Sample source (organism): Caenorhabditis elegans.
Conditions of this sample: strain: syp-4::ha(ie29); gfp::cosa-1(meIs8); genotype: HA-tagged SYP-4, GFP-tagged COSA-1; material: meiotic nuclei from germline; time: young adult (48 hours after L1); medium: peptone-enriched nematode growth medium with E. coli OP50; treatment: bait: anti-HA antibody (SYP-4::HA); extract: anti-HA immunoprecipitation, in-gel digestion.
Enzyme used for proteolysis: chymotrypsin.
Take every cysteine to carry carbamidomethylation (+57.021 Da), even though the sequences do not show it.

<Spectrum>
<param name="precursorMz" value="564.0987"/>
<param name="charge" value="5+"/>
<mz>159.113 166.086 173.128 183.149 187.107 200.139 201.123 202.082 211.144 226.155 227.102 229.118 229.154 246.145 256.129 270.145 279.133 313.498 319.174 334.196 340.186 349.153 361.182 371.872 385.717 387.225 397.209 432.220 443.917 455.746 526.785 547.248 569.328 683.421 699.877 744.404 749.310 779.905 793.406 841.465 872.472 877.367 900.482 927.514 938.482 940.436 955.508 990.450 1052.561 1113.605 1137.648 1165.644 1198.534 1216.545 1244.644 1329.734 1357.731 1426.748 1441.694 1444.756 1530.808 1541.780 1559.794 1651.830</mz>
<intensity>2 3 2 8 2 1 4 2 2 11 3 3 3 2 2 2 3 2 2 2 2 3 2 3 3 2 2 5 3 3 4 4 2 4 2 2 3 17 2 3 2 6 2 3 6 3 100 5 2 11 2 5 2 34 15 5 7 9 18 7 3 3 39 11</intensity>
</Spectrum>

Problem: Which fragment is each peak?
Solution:
m/z 361.182: y3+
m/z 432.220: y4+
m/z 547.248: y5+
m/z 749.310: y7+
m/z 877.367: y9+
m/z 990.450: y10+
m/z 1216.545: y12+
m/z 1441.694: y14+
m/z 1651.830: y16+
m/z 385.717: b6++
m/z 841.465: b7+
m/z 955.508: b8+
m/z 319.174: b8+++
m/z 1052.561: b9+
m/z 526.785: b9++
m/z 1165.644: b10+
m/z 1198.534: y12-H2O+
m/z 938.482: b8-NH3+
m/z 927.514: a8+
m/z 1137.648: a10+
m/z 183.149: int PI-CO
m/z 200.139: int KA
m/z 211.144: int PI
m/z 226.155: int PK
m/z 227.102: int PE
m/z 340.186: int PEI
m/z 397.209: int PEIG

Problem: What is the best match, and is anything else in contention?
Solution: RRKAEEANPIPIPKPEIGASDDAEGR
Confidence: 0.99

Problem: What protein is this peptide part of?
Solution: alpha-1,2-Mannosidase (mans-1, P90787), residues 64 to 89.

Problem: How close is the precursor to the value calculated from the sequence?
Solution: Calculated m/z 564.0988 implies an error of -0.2 ppm.